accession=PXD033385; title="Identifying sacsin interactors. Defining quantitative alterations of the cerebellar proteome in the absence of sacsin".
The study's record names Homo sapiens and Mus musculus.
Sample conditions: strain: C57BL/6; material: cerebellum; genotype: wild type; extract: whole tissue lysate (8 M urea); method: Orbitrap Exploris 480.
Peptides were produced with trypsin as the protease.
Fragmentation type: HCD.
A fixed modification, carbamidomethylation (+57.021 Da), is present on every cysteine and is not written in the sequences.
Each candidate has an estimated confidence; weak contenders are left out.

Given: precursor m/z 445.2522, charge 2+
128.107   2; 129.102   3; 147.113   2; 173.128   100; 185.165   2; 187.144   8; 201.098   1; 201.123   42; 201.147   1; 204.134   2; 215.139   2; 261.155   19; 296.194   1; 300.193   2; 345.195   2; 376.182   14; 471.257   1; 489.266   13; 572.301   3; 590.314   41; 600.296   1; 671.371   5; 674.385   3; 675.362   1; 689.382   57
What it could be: {"SLVTLDGGK": "more likely than not, 65%", "SIVTLDGGK": "less likely, 30%"}
Leucine and isoleucine cannot be told apart here.
Annotated peaks (top candidate):
129.10 y_1-H2O
147.11 y_1
173.13 a_2
187.14 internal-TL-CO
201.12 b_2
204.13 y_2
215.14 internal-TL
261.16 y_3
300.19 b_3
345.20 y_7²⁺
376.18 y_4
471.26 y_5-H2O
489.27 y_5
572.30 y_6-H2O
590.31 y_6
671.37 y_7-H2O
689.38 y_7